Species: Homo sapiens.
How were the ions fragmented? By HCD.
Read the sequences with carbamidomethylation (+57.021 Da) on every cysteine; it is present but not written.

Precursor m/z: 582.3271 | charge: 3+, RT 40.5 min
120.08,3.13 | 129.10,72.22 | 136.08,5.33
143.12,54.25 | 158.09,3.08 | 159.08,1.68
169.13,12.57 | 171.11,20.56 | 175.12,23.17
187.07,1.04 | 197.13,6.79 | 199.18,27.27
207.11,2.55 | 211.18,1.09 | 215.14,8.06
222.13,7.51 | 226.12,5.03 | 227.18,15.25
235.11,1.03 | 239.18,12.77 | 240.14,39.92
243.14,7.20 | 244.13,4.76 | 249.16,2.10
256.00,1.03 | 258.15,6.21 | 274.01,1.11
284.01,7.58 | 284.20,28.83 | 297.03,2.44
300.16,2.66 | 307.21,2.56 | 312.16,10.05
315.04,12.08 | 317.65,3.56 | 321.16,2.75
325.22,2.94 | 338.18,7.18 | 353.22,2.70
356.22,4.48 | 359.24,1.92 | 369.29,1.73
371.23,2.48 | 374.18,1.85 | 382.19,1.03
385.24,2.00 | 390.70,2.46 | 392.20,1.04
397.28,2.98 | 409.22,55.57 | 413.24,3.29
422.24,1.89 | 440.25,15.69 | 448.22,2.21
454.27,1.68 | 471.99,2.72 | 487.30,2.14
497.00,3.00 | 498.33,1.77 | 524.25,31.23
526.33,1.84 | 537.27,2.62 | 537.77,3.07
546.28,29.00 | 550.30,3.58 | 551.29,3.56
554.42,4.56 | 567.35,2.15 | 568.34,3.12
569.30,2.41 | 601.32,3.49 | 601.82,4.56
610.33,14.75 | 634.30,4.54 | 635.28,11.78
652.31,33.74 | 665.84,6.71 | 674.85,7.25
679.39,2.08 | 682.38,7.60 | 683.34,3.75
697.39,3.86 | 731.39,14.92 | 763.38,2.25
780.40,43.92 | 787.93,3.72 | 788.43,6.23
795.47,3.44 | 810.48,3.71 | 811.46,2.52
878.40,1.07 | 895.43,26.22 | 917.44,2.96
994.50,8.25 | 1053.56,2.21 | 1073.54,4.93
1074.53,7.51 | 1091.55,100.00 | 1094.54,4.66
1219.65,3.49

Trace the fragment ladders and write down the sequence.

Precursor m/z 582.3271, charge 3+, neutral mass 1743.959 Da.

y series read C-terminus first; origin at water plus a proton (19.018):
y1 175.12: +156.10 = R
y2 338.18: +163.06 = Y
y3 409.22: +71.04 = A
y4 524.25: +115.03 = D
y5 652.31: +128.06 = Q
y6 780.40: +128.09 = K
y7 895.43: +115.03 = D
y8 994.50: +99.07 = V
y9 1091.55: +97.05 = P
y10 1219.65: +128.10 = K
From the final y ion to the full peptide (MH+): 525.32 = a gap, left open

The b series goes from the N-terminus, and its starting value is a proton (1.007):
b2 171.11: +170.10 = tentatively A + V, or G + L/I, order unknown
b3 284.20: +113.09 = L/I
b4 397.28: +113.08 = L/I
b5 526.33: +129.05 = E

What the steps support is <170.10>LLEKPVDKQDAYR; they leave the rest open. Leu and Ile weigh the same, so both are written L.

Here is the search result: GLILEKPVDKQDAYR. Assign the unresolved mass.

170.10 Da is GL, whose residues add up to 170.106.
Calculated mass 1743.952 Da; observed 1743.959 Da.

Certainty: high
Peak labels: {"y1": 175.12, "y2": 338.18, "y3": 409.22, "y4": 524.25, "y5": 652.31, "y6": 780.40, "y6^2+": 390.70, "y7": 895.43, "y7^2+": 448.22, "y8": 994.50, "y9": 1091.55, "y9^2+": 546.28, "y10": 1219.65, "y10^2+": 610.33, "y11^2+": 674.85, "y12^2+": 731.39, "y13^2+": 787.93, "b2": 171.11, "b3": 284.20, "b4": 397.28, "b5": 526.33, "y1-NH3": 158.09, "y2-NH3": 321.16, "y3-NH3": 392.20, "y5-H2O": 634.30, "y5-NH3": 635.28, "y5-H2O^2+": 317.65, "y6-NH3": 763.38, "y6-NH3^2+": 382.19, "y9-H2O": 1073.54, "y9-NH3": 1074.53, "y9-H2O^2+": 537.27, "y9-NH3^2+": 537.77, "y10-H2O^2+": 601.32, "y10-NH3^2+": 601.82, "y11-H2O^2+": 665.84, "a2": 143.12, "a4": 369.29, "a5": 498.33, "int DA-CO": 159.08, "int PV-CO": 169.13, "int DA": 187.07, "int PV": 197.13, "int LI-CO": 199.18, "int AY-CO": 207.11, "int LE-CO": 215.14, "int LI": 227.18, "int AY": 235.11, "int EK-H2O": 240.14, "int LE": 243.14, "int DK": 244.13, "int EK": 258.15, "int PVD": 312.16, "int KPV": 325.22, "int LEK-H2O": 353.22, "int ILE": 356.22, "int LEK": 371.23, "int KPVD": 440.25, "int EKPV": 454.27, "int PVDKQD": 683.34, "imm. Y": 136.08, "y13^2+ 13C": 788.43}